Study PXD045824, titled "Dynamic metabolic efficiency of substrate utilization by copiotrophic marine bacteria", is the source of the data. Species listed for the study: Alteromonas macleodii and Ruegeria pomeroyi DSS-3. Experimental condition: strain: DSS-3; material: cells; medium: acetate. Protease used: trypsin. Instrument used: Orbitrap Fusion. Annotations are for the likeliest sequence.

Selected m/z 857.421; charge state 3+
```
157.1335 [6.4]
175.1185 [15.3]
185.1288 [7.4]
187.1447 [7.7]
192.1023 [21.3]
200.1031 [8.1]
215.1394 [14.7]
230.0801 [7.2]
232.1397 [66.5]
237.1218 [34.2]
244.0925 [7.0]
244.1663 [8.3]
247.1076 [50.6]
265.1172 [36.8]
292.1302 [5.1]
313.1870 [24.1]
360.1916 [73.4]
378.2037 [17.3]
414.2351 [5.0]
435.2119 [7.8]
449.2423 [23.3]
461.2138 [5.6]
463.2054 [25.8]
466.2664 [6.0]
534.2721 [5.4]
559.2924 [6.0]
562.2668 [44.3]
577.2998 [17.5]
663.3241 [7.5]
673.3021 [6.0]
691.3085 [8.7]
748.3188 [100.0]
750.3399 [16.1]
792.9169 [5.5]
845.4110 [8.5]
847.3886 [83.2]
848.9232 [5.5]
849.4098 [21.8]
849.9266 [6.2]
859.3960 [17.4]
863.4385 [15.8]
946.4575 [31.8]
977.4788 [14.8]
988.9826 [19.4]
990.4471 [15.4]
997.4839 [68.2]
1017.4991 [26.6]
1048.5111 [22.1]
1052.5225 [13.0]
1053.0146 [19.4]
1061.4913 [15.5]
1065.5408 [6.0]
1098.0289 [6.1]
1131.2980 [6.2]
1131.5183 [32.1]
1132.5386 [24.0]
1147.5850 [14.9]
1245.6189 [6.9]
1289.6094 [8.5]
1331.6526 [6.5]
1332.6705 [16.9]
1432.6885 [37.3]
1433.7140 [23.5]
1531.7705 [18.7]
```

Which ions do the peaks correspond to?
157.1335 internal LA-CO; 175.1185 y1; 185.1288 internal LA; 187.1447 internal TL-CO; 200.1031 internal AQ; 215.1394 internal TL; 232.1397 y2; 237.1218 a2; 247.1076 b2-H2O; 265.1172 b2; 313.1870 internal LAQ; 360.1916 b3-H2O; 378.2037 b3; 414.2351 internal TLAQ; 449.2423 b4; 461.2138 y4; 463.2054 internal PGNGH; 559.2924 b5-H2O; 562.2668 y5; 577.2998 b5; 673.3021 y6-H2O; 691.3085 y6; 748.3188 y7; 845.4110 b8; 847.3886 y8; 863.4385 y17(2+); 946.4575 y9; 988.9826 y20-NH3(2+); 997.4839 y20(2+); 1017.4991 y10; 1052.5225 y21-H2O(2+); 1053.0146 y21-NH3(2+); 1131.5183 y11; 1331.6526 y13; 1432.6885 y14; 1531.7705 y15

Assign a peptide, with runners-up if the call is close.
1. YTLAQPGNGHVTSINAVVGETNDGR [0.99]

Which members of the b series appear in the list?
b2, b3, b4, b5 and b8.

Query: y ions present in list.
y1, y2, y4, y5, y6, y7, y8, y9, y10, y11, y13, y14, y15, y17 and y20.

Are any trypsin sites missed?
No missed sites.